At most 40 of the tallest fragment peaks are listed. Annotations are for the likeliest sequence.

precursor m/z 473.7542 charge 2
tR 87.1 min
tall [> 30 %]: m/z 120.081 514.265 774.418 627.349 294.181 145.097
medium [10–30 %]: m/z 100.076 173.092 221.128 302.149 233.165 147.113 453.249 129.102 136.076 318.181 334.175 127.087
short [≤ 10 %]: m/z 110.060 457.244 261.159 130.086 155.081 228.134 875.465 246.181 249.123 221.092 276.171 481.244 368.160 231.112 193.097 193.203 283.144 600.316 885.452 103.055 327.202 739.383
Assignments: y1 +K (147.11), y2 +F (294.18), y3 +Y (457.24), y4 +G (514.27), y5 +L (627.35), y6 +F (774.42), y7 +T (875.47), b2 +AT (173.09), y1-H2O (129.10), y1-NH3 (130.09), y2-H2O (276.17), y4-NH3 2+ (249.12), b2-H2O (155.08), b3-H2O (302.15), a2 (145.10), int GY-CO (193.10), int GY (221.09), int FL-CO (233.17), int FL (261.16), int FLG (318.18), int LGY (334.18), int GYF (368.16), int FLGY (481.24), Imm-F (120.08), Imm-Y (136.08)
Proposed sequence: ATFLGYFK (99%)
Modified residues: none
Molecular formula: C48H67N9O11
Monoisotopic mass: 945.4960 Da
Mass error: -2.3 ppm
Intensity explained: 81%
Source protein: Gelsolin (GSN, P06396)
Position in protein: 155-162
Precursor neutral mass: 945.494 Da

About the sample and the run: The sample material stems from Homo sapiens. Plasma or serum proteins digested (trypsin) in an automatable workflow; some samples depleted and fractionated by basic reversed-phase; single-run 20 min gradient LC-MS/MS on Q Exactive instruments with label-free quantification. Experimental condition: extract: depleted plasma, basic reversed-phase peptide fraction; fraction: 7. Peptides were fragmented with HCD.